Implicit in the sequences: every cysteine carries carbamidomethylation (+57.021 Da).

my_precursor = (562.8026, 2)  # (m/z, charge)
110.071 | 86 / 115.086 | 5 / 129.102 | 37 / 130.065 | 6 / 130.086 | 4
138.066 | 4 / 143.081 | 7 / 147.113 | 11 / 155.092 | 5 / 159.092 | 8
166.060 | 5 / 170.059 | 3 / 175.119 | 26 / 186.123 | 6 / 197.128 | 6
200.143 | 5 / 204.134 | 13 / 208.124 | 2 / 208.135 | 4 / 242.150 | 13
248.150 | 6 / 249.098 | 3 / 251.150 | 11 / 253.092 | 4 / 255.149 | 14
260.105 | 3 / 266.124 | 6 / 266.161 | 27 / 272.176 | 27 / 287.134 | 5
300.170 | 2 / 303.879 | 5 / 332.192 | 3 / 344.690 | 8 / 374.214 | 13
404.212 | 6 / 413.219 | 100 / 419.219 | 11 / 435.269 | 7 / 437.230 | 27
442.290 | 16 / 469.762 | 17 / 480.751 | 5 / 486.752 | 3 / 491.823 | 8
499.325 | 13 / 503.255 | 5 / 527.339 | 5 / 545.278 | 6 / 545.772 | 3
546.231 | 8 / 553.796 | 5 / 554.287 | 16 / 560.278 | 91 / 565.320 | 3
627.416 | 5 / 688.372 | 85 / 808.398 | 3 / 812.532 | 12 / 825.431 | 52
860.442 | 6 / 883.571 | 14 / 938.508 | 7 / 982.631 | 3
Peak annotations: 175.119 is y1+, 374.214 is y3+, 503.255 is y4+, 560.278 is y5+, 688.372 is y6+, 344.690 is y6++, 825.431 is y7+, 413.219 is y7++, 938.508 is y8+, 469.762 is y8++, 300.170 is b2+, 437.230 is b3+, 565.320 is b4+, 808.398 is y7-NH3+, 404.212 is y7-H2O++, 419.219 is b3-H2O+, 272.176 is a2+, 553.796 is p-H2O++, 554.287 is p-NH3++, 186.123 is int(KG), 251.150 is int(LH), 266.161 is int(HK), 110.071 is Imm-H, 159.092 is Imm-W
Interpretation: WLHKGEAQR (very strong, 99%)
Modified residues: none
Molecular formula: C50H77N17O13
Calculated mass: 1123.5887 Da
Matched intensity: 69%
Cleavages seen: 7 of 8
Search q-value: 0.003
Protein's organism: Homo sapiens
Peptide ends: one end was not made by the enzyme

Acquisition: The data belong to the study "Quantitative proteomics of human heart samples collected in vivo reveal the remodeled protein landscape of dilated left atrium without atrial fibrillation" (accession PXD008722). Sample species: Homo sapiens. Recorded for this sample: material: right atrium biopsy; clinical group: mitral valve regurgitation; fraction: 1. Digestion protease: trypsin. Data were collected with HCD fragmentation on Q Exactive.